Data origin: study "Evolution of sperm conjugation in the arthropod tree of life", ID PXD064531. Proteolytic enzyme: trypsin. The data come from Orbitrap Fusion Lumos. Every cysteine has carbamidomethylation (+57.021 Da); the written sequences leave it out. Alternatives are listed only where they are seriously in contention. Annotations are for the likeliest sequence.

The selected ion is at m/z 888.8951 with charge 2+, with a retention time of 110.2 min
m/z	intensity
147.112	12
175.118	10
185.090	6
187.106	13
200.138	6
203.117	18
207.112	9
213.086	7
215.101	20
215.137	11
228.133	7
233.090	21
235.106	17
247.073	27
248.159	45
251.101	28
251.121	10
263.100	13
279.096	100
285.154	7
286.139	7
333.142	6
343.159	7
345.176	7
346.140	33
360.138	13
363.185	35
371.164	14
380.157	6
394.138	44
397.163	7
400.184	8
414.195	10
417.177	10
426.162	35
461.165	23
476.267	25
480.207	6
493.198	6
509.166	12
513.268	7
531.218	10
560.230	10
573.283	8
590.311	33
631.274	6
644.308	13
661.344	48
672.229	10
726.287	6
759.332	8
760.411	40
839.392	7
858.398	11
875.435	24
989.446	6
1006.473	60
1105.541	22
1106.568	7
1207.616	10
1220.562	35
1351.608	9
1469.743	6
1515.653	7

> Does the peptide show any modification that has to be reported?
No reportable modification.

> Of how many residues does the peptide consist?
15 residues long.

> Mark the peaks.
147.112 y1 +K
248.159 y2 +T
363.185 y3 +D
476.267 y4 +L
590.311 y5 +N
661.344 y6 +A
760.411 y7 +V
875.435 y8 +D
1006.473 y9 +M
1105.541 y10 +V
1220.562 y11 +D
1351.608 y12 +M
279.096 b2 +YD
426.162 b3 +F
672.229 b5 +MD
345.176 y3-H2O
573.283 y5-NH3
644.308 y6-NH3
858.398 y8-NH3
989.446 y9-NH3
251.101 a2
187.106 int. DV-CO
200.138 int. NL-CO
215.101 int. DV
228.133 int. NL
235.106 int. DF-CO
247.073 int. MD
263.100 int. DF
285.154 int. VAN
286.139 int. DVA
343.159 int. NLD
346.140 int. MDV
394.138 int. DFM
414.195 int. ANLD
417.177 int. MDVA
461.165 int. DVMD
509.166 int. DFMD

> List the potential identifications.
YDFMDVMDVANLDTK, very strong, 99%

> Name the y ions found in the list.
y1, y2, y3, y4, y5, y6, y7, y8, y9, y10, y11 and y12.

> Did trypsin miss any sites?
Missed sites: 0.

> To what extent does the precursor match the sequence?
theoretical_mz=888.8946; error=+0.6 ppm.

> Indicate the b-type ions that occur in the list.
b2, b3 and b5.